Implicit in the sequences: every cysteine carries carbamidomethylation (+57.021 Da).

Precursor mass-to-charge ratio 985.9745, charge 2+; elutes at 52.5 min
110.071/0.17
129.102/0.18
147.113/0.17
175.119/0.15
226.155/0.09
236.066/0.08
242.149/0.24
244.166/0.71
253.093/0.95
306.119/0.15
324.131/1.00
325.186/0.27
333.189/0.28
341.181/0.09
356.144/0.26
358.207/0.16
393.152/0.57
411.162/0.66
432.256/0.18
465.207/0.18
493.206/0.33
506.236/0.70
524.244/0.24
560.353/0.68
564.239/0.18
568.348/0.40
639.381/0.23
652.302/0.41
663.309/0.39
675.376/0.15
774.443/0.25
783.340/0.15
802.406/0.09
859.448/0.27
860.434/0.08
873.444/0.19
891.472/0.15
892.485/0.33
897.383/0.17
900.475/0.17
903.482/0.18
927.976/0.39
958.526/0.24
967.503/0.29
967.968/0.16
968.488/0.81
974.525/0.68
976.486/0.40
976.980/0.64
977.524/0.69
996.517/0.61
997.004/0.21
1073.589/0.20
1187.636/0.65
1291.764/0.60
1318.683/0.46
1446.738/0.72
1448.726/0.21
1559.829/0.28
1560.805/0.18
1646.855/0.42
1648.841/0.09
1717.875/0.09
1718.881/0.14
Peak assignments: 175.12 (y1), 333.19 (y3), 432.26 (y4), 560.35 (y5), 675.38 (y6), 774.44 (y7), 903.48 (y8), 974.53 (y9), 1073.59 (y10), 1187.64 (y11), 1318.68 (y12), 1446.74 (y13), 1559.83 (y14), 1646.86 (y15), 1717.88 (y16), 859.45 (y16^2+), 927.98 (y17^2+), 253.09 (b2), 324.13 (b3), 411.16 (b4), 524.24 (b5), 652.30 (b6), 783.34 (b7), 897.38 (b8), 306.12 (b3-H2O), 393.15 (b4-H2O), 506.24 (b5-H2O), 976.49 (prec-H2O^2+), 976.98 (prec-NH3^2+), 242.15 (int(IQ)), 110.07 (imm H), 1718.88 (y16 isotope)
Rank 1: DHASIQMNVAEVDKVTGR selected as M+1 0.90
Elemental formula: C81H136N26O29S; Explained intensity: 59%; Backbone bonds with an ion: 16 of 17; Protein's organism: Homo sapiens; Precursor neutral mass: 1969.934 Da (M+1 peak)

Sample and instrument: The sample analysed here came from Homo sapiens. The sample: material: kidney tissue; method: LC-MS/MS, Q Exactive HF. Proteins were cut into peptides with trypsin. Dissociation method: HCD.